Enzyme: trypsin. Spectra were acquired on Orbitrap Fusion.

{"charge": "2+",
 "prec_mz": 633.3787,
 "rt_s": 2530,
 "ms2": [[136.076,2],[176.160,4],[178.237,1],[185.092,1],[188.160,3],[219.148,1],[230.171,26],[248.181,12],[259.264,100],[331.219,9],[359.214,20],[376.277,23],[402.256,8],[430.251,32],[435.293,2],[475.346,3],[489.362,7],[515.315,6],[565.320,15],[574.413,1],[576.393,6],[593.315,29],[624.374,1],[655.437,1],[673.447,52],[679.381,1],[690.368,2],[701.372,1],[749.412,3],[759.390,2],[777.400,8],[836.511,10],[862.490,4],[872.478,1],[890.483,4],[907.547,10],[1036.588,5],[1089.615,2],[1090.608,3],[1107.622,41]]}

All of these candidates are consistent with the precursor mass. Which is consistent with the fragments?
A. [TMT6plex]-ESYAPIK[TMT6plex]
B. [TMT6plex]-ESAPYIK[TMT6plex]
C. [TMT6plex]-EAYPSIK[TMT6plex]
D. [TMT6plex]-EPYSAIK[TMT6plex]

C, [TMT6plex]-EAYPSIK[TMT6plex]. b and y ions matched: 6 for A, 6 for B, 12 for C and 6 for D.

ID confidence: 0.99
Assigned peaks: 376.277 y1+; 489.362 y2+; 576.393 y3+; 673.447 y4+; 836.511 y5+; 907.547 y6+; 359.214 b1+; 430.251 b2+; 593.315 b3+; 690.368 b4+; 777.400 b5+; 890.483 b6+; 655.437 y4-H2O+; 759.390 b5-H2O+; 872.478 b6-H2O+; 331.219 a1+; 402.256 a2+; 565.320 a3+; 862.490 a6+; 624.374 precursor-H2O++; 185.092 internal-PS; 136.076 imm Y; 230.171 intact tag